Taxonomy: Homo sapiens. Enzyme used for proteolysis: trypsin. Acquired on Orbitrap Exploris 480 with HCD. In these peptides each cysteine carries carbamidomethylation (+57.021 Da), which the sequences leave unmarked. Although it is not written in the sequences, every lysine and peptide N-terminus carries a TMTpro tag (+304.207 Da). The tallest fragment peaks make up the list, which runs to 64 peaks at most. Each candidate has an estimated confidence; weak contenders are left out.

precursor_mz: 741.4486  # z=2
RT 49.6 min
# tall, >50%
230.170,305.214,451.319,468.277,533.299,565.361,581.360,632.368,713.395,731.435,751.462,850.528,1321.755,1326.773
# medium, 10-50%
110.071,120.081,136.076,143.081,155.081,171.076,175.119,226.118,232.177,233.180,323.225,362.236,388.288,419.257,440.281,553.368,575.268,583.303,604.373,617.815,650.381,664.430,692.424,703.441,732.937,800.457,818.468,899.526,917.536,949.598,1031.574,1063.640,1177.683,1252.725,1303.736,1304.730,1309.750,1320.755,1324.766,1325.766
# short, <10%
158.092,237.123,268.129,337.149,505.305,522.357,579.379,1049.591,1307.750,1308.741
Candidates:
1. NNVVSVNK: 0.99
Mods: only the fixed ones
Molecular formula: C52[13C]14H114N14[15N]4O19
Calculated mass: 1480.8859 Da
Error: -2.2 ppm
Explained intensity: 45%
Bonds covered: 7 of 7
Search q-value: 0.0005
From protein: Transforming growth factor-beta-induced protein ig-h3 (TGFBI, Q15582)
Protein's organism: Homo sapiens
Observed mass: 1480.883 Da
Labelled peaks:
305.214	whole tag
419.257	b1
451.319	y1
505.305	a2
533.299	b2
565.361	y2
604.373	a3
632.368	b3
664.430	y3
703.441	a4
731.435	b4
732.937	parent-NH3^2
751.462	y4
800.457	b5-H2O
818.468	b5
850.528	y5
899.526	b6-H2O
917.536	b6
949.598	y6
1031.574	b7
1063.640	y7